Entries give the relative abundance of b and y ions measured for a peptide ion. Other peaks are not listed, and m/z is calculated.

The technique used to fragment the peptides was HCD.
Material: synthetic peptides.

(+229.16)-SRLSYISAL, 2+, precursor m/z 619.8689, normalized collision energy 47
(1036.599 7) b7, (949.567 5) b6
(836.483 56) b5, (673.419 44) b4
(586.387 10) b3, (554.322 5) b8++
(518.803 29) b7++, (475.287 34) b6++
(473.303 27) b2, (418.745 80) b5++
(337.213 98) b4++, (317.202 27) b1
(290.171 5) y3, (203.139 54) y2
(132.102 100) y1

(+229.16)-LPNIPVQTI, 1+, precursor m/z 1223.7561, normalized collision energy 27
(1092.661 9) b8, (991.614 13) b7
(881.509 45) y8, (863.555 14) b6
(764.487 1) b5, (670.413 5) y6
(667.434 100) b4, (557.329 29) y5
(554.350 14) b3, (440.307 2) b2
(361.208 2) y3, (343.254 23) b1

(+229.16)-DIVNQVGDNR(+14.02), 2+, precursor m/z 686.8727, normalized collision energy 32
(1184.611 1) b9, (1070.568 19) b8
(1028.548 2) y9, (955.541 2) b7
(915.464 2) y8, (898.520 4) b6
(816.396 3) y7, (799.451 7) b5
(702.353 1) y6, (671.393 6) b4
(574.294 1) y5, (557.350 9) b3
(475.226 2) y4, (458.281 10) b2
(418.204 3) y3, (345.197 13) b1
(303.178 100) y2, (189.135 8) y1

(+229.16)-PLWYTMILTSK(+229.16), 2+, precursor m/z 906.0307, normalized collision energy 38
(1484.838 3) y10, (1371.754 12) y9
(1348.754 4) b9, (1247.706 12) b8
(1185.675 21) y8, (1134.622 23) b7
(1022.612 27) y7, (1021.538 29) b6
(921.564 17) y6, (890.497 27) b5
(790.524 19) y5, (789.450 31) b4
(677.440 43) y4, (626.386 60) b3
(564.355 51) y3, (463.308 44) y2
(440.307 100) b2, (376.276 36) y1
(327.223 6) b1